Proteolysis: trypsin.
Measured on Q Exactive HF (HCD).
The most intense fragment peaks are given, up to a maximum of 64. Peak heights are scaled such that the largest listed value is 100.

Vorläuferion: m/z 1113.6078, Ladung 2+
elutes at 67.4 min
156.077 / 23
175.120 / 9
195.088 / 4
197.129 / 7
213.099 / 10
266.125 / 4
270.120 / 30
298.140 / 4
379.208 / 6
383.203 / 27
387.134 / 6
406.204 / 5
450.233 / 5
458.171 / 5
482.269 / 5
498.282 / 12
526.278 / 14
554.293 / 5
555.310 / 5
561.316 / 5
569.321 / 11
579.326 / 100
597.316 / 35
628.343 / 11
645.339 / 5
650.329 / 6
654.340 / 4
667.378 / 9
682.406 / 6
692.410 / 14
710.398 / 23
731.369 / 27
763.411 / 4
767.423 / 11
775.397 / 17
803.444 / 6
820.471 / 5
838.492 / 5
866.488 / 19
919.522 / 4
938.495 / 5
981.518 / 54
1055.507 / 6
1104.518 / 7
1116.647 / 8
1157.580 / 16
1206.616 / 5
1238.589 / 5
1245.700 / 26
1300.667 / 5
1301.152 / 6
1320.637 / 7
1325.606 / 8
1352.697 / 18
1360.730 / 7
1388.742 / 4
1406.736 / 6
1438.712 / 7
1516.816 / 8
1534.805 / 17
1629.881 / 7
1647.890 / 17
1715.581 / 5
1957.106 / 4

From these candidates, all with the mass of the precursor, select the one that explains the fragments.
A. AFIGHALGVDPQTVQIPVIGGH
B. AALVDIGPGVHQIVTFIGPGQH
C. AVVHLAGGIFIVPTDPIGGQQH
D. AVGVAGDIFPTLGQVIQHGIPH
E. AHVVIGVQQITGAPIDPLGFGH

The answer is A. Per candidate, the matched b and y ions number 24 for A, 2 for B, 1 for C, 1 for D and 2 for E.

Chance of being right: 99%
Peak assignments:
y(6) 579.326
b(10) 981.518
b(6) 597.316
y(3) 270.120
y(4) 383.203
y(12) 1245.700
b(7) 710.398
y(1) 156.077
b(9) 866.488
b(16) 1647.890
b(15) 1534.805
b(5) 526.278
y(7) 692.410
a(5) 498.282
a(6) 569.321
b(8) 767.423
y(2) 213.099
int(PQTVQI) 667.378
y(15) 1516.816
y(13) 1360.730
int(PV) 197.129
y(16) 1629.881
y(8)-NH3 803.444
b(14) 1406.736
a(7) 682.406
int(IGHA) 379.208
b(13)-H2O²⁺ 645.339
y(8) 820.471
y(5) 482.269
a(9) 838.492
b(12) 1206.616
int(PQTVQ) 554.293
int(GHA) 266.125
b(19) 1957.106
y(2)-H2O 195.088
b(14)-H2O 1388.742
b(13)²⁺ 654.340